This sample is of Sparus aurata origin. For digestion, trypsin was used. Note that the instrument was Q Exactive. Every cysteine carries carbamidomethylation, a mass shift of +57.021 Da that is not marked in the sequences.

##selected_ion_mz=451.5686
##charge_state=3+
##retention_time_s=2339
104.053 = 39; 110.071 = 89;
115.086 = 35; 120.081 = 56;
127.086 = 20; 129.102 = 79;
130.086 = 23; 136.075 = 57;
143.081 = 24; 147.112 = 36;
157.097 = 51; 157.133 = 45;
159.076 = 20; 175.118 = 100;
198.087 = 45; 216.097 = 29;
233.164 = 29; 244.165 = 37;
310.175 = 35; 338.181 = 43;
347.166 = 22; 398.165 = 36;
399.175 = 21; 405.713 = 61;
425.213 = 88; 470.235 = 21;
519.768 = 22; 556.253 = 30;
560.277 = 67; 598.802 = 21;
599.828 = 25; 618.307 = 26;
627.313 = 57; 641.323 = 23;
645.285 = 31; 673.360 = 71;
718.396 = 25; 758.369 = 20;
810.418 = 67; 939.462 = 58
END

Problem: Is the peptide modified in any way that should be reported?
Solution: No modifications to list.

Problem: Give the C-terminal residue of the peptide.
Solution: Arginine (R).

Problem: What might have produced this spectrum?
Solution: {"VGSAVEHLNVGDR": "99%"}

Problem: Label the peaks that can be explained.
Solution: 110.071 -> imm. H | 129.102 -> a(2) | 157.097 -> b(2) | 159.076 -> internal SA | 175.118 -> y(1) | 198.087 -> internal GSA-H2O | 216.097 -> internal GSA | 347.166 -> y(3) | 405.713 -> y(7) 2+ | 470.235 -> y(8) 2+ | 519.768 -> y(9) 2+ | 560.277 -> y(5) | 598.802 -> y(11) 2+ | 618.307 -> y(12)-H2O 2+ | 627.313 -> y(12) 2+ | 673.360 -> y(6) | 810.418 -> y(7) | 939.462 -> y(8)